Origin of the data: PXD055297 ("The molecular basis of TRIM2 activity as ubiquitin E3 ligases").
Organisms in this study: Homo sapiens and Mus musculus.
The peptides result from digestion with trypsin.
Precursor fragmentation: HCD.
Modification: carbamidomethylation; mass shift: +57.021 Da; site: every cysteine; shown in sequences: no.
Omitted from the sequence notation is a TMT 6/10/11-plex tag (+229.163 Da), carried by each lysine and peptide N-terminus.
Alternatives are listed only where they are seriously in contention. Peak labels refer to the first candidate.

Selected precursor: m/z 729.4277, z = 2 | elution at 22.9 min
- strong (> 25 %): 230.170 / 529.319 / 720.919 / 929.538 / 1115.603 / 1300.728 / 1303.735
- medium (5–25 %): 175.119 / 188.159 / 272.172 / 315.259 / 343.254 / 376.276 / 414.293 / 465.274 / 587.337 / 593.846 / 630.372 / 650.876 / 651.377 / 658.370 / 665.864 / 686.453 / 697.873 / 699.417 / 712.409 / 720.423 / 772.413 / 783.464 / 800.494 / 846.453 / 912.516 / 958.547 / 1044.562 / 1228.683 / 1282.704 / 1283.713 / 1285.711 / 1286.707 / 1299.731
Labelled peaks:
ion	m/z
y1	175.119
tag ion	230.170
y2	272.172
a1	315.259
b1	343.254
b2	414.293
y6++	465.274
b3	529.319
b7++	593.846
b4	658.370
y4	686.453
precursor-H2O++	720.423
precursor-NH3++	720.919
b5	772.413
y5-NH3	783.464
y5	800.494
y6-NH3	912.516
y6	929.538
y7	1044.562
y8	1115.603
Peptide candidates:
- IADENGKPR, 0.99
Mods: only the fixed ones
Molecular formula: C57[13C]8H110N16[15N]2O19
Error: +0.3 ppm
Bond coverage: 7 of 8
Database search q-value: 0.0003
Source protein: Dystroglycan 1 (Dag1, Q62165)
Protein positions: 679-687
Neutral mass: 1456.841 Da
Order not fixed by the main ion series: G6-K7